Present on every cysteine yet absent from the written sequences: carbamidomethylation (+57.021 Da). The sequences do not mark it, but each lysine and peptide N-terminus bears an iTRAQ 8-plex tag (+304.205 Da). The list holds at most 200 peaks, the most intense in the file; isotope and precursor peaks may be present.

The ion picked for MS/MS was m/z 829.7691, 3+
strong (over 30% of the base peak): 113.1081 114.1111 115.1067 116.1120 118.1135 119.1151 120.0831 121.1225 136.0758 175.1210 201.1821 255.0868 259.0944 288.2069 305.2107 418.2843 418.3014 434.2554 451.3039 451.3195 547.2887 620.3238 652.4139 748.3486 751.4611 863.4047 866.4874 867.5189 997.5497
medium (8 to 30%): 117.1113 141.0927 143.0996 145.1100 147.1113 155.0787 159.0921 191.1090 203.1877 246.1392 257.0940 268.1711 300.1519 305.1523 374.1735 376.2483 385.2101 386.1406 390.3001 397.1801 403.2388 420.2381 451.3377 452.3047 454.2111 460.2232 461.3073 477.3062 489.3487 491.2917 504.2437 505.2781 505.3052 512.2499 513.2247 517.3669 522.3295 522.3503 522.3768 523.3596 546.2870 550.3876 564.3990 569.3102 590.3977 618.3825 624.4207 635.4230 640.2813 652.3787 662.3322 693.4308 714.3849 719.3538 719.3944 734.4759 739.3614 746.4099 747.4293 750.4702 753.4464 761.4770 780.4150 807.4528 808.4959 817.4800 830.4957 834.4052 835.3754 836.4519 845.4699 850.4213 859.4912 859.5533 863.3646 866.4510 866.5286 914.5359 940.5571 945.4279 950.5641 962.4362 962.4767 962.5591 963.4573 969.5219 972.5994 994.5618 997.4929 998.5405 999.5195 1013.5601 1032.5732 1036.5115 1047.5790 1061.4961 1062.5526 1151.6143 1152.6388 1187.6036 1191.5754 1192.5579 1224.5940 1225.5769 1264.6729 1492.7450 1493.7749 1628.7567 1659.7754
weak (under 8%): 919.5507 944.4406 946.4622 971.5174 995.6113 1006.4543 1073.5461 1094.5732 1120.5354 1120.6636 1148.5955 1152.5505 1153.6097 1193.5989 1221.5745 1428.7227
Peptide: IAYVDMPGIYVVNSDGSNLR
ID confidence: high
Modified residues: only the fixed ones
Elemental formula: C103[13C]7H175N28[15N]O34S
Monoisotopic mass: 2486.2782 Da
Residues whose order the peaks leave open: A2-Y3, Y10-N13, S14-N18
Labelled peaks: 175.12: y1, 288.21: y2, 748.35: y7, 418.30: b1, 652.41: b3, 751.46: b4, 866.49: b5, 997.55: b6, 1094.57: b7, 1151.61: b8, 1264.67: b9, 944.44: y9-NH3, 390.30: a1, 136.08: Y immonium, 113.11: reporter, 114.11: reporter, 115.11: reporter, 116.11: reporter, 117.11: reporter, 118.11: reporter, 119.12: reporter, 121.12: reporter

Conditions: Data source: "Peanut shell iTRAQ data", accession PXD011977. The sample was obtained from Arachis hypogaea. Digestion: trypsin. Instrument: TripleTOF 5600.